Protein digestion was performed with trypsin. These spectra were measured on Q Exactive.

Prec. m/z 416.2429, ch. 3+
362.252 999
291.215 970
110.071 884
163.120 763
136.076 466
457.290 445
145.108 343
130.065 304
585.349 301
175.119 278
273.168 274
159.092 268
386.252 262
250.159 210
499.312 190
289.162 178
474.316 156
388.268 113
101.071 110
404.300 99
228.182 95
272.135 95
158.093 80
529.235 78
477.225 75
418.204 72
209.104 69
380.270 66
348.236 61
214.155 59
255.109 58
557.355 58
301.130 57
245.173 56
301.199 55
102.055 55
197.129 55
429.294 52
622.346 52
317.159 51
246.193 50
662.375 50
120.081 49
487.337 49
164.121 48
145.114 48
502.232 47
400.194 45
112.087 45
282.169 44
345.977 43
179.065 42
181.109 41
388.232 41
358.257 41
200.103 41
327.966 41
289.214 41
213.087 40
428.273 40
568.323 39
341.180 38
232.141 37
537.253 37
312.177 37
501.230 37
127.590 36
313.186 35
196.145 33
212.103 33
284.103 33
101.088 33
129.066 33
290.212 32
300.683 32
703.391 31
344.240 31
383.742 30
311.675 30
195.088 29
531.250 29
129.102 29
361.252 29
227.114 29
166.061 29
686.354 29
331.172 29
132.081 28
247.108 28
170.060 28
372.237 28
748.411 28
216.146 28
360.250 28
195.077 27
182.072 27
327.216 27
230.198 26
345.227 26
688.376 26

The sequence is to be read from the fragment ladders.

For the precursor at m/z 416.2429 in charge state 3+, the neutral mass is 1245.707 Da.

With water plus a proton (19.018) as the starting point, the y ladder from the C-terminus reads:
y1 291.215: +272.197 = K(+144.10)
y2 362.252: +71.037 = A
y3 499.312: +137.060 = H
y4 662.375: +163.063 = Y
From the last y ion up to MH+: 584.34 = a gap of unknown composition

b series, N-terminal residue first, counted from a proton (1.007):
b1 273.168: +272.161 = Q with the terminal +144.10
b2 386.252: +113.084 = L/I
b3 457.290: +71.038 = A
b4 585.349: +128.059 = Q
b5 748.411: +163.062 = Y
Whole peptide (MH+, less water) minus the last b ion: 480.29 = a gap of unknown composition

The match is (itraq4)-QLAQYHAK(itraq4) (calculated mass 1245.707 Da). The masses do not tell L from I, so that choice is not read from the ladders.

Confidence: very high, 99%
Annotation: y2 362.252, y1 291.215, imm. H 110.071, imm. Y 136.076, b3 457.290, tag ion 145.108, b4 585.349, b1 273.168, b2 386.252, y3++ 250.159, y3 499.312, imm. Q 101.071, int. HA 209.104, a4 557.355, int. YH 301.130, a1 245.173, a3 429.294, y4 662.375, int. HA-CO 181.109, a2 358.257, int. AQ 200.103, b4-NH3 568.323, int. LAQ 313.186, y2-H2O 344.240, b5 748.411, y2-NH3 345.227